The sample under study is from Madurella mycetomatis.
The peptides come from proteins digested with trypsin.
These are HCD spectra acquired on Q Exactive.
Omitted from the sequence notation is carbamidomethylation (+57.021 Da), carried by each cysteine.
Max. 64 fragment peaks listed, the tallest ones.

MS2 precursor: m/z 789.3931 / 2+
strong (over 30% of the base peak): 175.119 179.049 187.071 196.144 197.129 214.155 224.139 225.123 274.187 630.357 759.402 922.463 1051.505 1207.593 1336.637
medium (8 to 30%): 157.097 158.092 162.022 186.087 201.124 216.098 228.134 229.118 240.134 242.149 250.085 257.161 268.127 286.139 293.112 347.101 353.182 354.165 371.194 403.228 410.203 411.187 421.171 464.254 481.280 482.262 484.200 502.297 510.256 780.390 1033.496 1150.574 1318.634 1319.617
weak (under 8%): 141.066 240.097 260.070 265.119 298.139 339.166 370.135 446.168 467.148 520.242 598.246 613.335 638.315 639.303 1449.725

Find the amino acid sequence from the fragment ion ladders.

Precursor neutral mass is 1576.772 Da (m/z 789.3931, charge state 2+).

In the y series, reading runs from the C-terminus and begins at water plus a proton (19.018):
y1 175.119: +156.101 = R
y2 274.187: +99.068 = V
y3 403.228: +129.041 = E
y4 502.297: +99.069 = V
y5 630.357: +128.060 = Q
y6 759.402: +129.045 = E
y7 922.463: +163.061 = Y
y8 1051.505: +129.042 = E
y9 1150.574: +99.069 = V
y10 1207.593: +57.019 = G
y11 1336.637: +129.044 = E
y12 1449.725: +113.088 = L/I
Interval from the last y ion to the full peptide (MH+): 128.05 = Q

b series read N-terminus first; origin at a proton (1.007):
b2 242.149: +241.142 = possibly L/I + Q (order not shown)
b3 371.194: +129.045 = E

QLEGVEYEQVEVR is the matched peptide, and its calculated mass is 1576.773 Da. The steps do not tell L from I, so the letters chosen there are not shown by the ladders.

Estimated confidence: almost certain, 99%
Fragment ions: 175.119 -> y1, 274.187 -> y2, 403.228 -> y3, 502.297 -> y4, 630.357 -> y5, 759.402 -> y6, 922.463 -> y7, 1051.505 -> y8, 1150.574 -> y9, 1207.593 -> y10, 1336.637 -> y11, 1449.725 -> y12, 242.149 -> b2, 371.194 -> b3, 158.092 -> y1-NH3, 257.161 -> y2-NH3, 613.335 -> y5-NH3, 1033.496 -> y8-H2O, 1318.634 -> y11-H2O, 1319.617 -> y11-NH3, 224.139 -> b2-H2O, 225.123 -> b2-NH3, 353.182 -> b3-H2O, 354.165 -> b3-NH3, 410.203 -> b4-H2O, 411.187 -> b4-NH3, 510.256 -> b5-NH3, 638.315 -> b6-H2O, 639.303 -> b6-NH3, 214.155 -> a2, 780.390 -> p-H2O^2, 157.097 -> int(GV), 187.071 -> int(EG), 201.124 -> int(VE-CO), 228.134 -> int(QV), 229.118 -> int(VE), 265.119 -> int(EY-CO), 268.127 -> int(EGV-H2O), 286.139 -> int(EGV), 293.112 -> int(EY), 421.171 -> int(YEQ), 520.242 -> int(YEQV)